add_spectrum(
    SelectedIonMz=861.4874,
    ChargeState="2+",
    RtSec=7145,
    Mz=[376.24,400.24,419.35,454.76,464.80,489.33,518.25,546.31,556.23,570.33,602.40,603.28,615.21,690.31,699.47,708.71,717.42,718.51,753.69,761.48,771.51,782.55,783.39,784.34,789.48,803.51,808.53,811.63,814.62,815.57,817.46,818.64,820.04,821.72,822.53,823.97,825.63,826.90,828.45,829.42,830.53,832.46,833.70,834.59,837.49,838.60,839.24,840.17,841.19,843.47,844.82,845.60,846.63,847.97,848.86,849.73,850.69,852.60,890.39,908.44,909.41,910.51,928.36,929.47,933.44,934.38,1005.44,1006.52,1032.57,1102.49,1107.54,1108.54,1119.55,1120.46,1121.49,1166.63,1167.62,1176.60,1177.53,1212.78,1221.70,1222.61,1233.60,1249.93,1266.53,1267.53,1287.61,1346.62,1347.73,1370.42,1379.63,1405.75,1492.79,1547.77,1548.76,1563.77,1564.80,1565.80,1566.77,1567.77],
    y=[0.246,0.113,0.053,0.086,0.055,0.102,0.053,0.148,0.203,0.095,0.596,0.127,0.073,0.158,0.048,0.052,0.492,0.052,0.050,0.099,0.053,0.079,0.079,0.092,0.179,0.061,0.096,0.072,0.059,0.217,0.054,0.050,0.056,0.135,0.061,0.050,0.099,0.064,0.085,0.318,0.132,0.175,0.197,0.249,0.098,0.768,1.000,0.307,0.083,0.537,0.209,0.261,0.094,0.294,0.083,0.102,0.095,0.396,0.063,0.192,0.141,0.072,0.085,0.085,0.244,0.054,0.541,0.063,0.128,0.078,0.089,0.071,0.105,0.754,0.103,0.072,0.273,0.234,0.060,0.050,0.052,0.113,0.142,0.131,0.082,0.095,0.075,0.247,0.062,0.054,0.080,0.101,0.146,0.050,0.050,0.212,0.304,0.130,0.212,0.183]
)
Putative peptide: [+229.1629]-STQGSVTDDLLK[+229.1629] (prob. 99%)
Mods: a TMT 6/10/11-plex tag on the N-terminus and a TMT 6/10/11-plex tag on K12
Chemical formula: C68[13C]8H130N16[15N]2O26
Precursor error: -0.6 ppm
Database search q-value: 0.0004
Protein: PR domain zinc finger protein 2 (Prdm2, A2A7B5)
Protein positions: 610-621
Protein's organism: Mus musculus
Measured neutral mass: 1720.960 Da
Fragment assignments:
376.24: y1
400.24: b2-H2O
489.33: y2
518.25: a3
546.31: b3
602.40: y3
603.28: b4
690.31: b5
699.47: y4-H2O
717.42: y4
718.51: y4 iso1
789.48: b6
832.46: y5
852.60: precursor-H2O++
890.39: b7
933.44: y6
934.38: y6 iso1
1005.44: b8
1006.52: b8 iso1
1032.57: y7
1119.55: y8
1120.46: b9
1121.49: b9 iso1
1176.60: y9
1177.53: y9 iso1
1233.60: b10
1287.61: y10-NH3
1346.62: b11
1347.73: b11 iso1
1405.75: y11

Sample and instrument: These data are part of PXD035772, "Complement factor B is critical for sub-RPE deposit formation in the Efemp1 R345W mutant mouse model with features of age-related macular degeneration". The sample originates from Mus musculus. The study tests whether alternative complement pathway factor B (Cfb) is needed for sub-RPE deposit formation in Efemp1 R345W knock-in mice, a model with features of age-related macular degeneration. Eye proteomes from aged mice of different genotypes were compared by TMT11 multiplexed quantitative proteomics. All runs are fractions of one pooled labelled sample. Digestion: trypsin. Acquisition: CID on Orbitrap Fusion Lumos. MS2 resolution: low (0.5 m/z tolerance).